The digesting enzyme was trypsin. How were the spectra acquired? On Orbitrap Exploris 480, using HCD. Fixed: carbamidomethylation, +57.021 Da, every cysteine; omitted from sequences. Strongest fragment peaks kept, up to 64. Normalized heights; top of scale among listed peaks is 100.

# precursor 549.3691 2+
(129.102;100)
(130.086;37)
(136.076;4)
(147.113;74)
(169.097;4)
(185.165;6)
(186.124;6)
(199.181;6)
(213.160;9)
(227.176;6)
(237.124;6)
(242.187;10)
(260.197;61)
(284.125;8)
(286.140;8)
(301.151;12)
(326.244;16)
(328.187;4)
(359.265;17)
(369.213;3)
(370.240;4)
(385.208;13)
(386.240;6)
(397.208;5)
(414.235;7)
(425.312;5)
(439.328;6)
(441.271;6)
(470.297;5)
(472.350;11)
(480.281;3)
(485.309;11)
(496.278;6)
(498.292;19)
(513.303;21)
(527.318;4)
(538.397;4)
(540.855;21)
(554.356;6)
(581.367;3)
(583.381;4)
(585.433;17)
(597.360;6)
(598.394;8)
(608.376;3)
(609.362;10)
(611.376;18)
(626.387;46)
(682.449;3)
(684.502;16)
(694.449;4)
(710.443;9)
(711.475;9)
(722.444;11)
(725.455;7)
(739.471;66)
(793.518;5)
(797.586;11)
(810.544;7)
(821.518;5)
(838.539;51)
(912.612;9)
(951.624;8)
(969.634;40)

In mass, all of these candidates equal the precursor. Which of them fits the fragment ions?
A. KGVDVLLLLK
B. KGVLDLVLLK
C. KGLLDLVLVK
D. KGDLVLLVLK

The answer is D. Match counts for b and y ions: 8 for A, 12 for B, 9 for C and 18 for D.

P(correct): 99%
Peak assignments:
mz,ion
147.113,y1 +K
260.197,y2 +L
359.265,y3 +V
472.350,y4 +L
585.433,y5 +L
684.502,y6 +V
797.586,y7 +L
912.612,y8 +D
969.634,y9 +G
186.124,b2 +KG
301.151,b3 +D
414.235,b4 +L
513.303,b5 +V
626.387,b6 +L
739.471,b7 +L
370.240,b7^2
838.539,b8 +V
951.624,b9 +L
129.102,y1-H2O
130.086,y1-NH3
242.187,y2-H2O
169.097,b2-NH3
284.125,b3-NH3
397.208,b4-NH3
496.278,b5-NH3
608.376,b6-H2O
609.362,b6-NH3
722.444,b7-NH3
821.518,b8-NH3
386.240,a4
485.309,a5
598.394,a6
711.475,a7
810.544,a8
540.855,prec-NH3^2
185.165,internal LV-CO
199.181,internal LL-CO
213.160,internal LV
227.176,internal LL
286.140,internal GDL
326.244,internal LVL
328.187,internal DLV
385.208,internal GDLV
425.312,internal VLLV
439.328,internal LVLL
441.271,internal DLVL